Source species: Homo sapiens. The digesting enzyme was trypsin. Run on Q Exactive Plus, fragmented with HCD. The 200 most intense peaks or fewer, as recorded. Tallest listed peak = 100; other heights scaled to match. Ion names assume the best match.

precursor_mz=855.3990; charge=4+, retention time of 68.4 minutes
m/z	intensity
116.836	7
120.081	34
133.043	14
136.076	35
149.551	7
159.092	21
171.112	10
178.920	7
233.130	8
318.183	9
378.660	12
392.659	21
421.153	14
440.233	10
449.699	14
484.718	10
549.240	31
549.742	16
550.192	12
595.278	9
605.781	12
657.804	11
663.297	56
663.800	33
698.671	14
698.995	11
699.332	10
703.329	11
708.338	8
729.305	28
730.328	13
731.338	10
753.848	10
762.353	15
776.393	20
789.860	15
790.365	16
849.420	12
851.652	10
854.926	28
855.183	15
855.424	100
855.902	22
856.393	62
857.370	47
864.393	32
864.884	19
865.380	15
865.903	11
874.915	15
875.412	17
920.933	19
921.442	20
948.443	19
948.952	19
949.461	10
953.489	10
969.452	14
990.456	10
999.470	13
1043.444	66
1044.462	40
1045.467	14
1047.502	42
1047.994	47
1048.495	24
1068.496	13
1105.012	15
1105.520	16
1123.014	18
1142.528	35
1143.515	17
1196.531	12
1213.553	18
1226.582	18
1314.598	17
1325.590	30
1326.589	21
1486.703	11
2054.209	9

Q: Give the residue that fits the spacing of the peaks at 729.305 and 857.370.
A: Delta = 128.065; match: glutamine (Q) (residue mass 128.059).

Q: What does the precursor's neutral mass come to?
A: With 1.00728 as the proton mass, (m/z − 1.00728) × 4 = 3417.567 Da.

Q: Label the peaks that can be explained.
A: 440.23 is y4 | 729.31 is y6 | 857.37 is y7 | 1043.44 is y8 | 1142.53 is y9 | 1213.55 is y10 | 1314.60 is y11 | 657.80 is y11++ | 708.34 is y12++ | 789.86 is y13++ | 874.92 is y15++ | 948.44 is y16++ | 1047.50 is y18++ | 698.67 is y18+++ | 1105.01 is y19++ | 421.15 is b3 | 550.19 is b4 | 392.66 is b6++ | 484.72 is b8++ | 549.24 is b9++ | 605.78 is b10++ | 1325.59 is b11 | 663.30 is b11++ | 762.35 is b13++ | 864.39 is b15++ | 920.93 is b16++ | 1196.53 is y10-NH3 | 865.90 is y15-H2O++ | 990.46 is y17-NH3++ | 133.04 is a1 | 171.11 is int(GL) | 318.18 is int(FGL) | 120.08 is imm(F) | 136.08 is imm(Y) | 159.09 is imm(W) | 549.74 is b9++ 13C | 663.80 is b11++ 13C | 790.37 is y13++ 13C | 875.41 is y15++ 13C | 921.44 is b16++ 13C | 948.95 is y16++ 13C | 949.46 is y16++ 13C2 | 1105.52 is y19++ 13C | 1326.59 is b11 13C

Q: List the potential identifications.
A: C[Carbamidomethyl]PYEPHLAELDPTFGLYTTAVWQC[Carbamidomethyl]EAGHR
Chance of being right: 90%
Other candidates: PC[Carbamidomethyl]YEPHLAELDPTFGLYTTAVWQC[Carbamidomethyl]EAGHR, 5%

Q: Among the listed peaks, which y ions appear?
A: y4, y6, y7, y8, y9, y10, y11, y12, y13, y15, y16, y18 and y19.

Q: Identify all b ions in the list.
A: b3, b4, b6, b8, b9, b10, b11, b13, b15 and b16.

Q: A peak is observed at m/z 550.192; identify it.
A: Assignment for m/z 550.192: b4, i.e. the first 4 residues (CPYE), charge 1+.

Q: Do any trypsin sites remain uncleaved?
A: Zero missed sites.